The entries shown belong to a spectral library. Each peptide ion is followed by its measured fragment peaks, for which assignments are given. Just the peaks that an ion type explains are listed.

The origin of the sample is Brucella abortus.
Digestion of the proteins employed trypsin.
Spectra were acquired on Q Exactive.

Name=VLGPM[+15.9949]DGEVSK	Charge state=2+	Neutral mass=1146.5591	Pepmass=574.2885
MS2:
(129.10, 16) <y1-H2O>
(147.11, 13) <y1>
(185.17, 100) <a2>
(213.16, 13) <b2>
(417.15, 13) <internal GPM[+15.9949]D>
(439.70, 75) <y8^2>
(468.21, 38) <y9^2>
(519.27, 19) <y5>
(634.30, 15) <y6>
(781.34, 18) <y7>
(878.38, 12) <y8>
(935.42, 83) <y9>
Chance of being right: 99%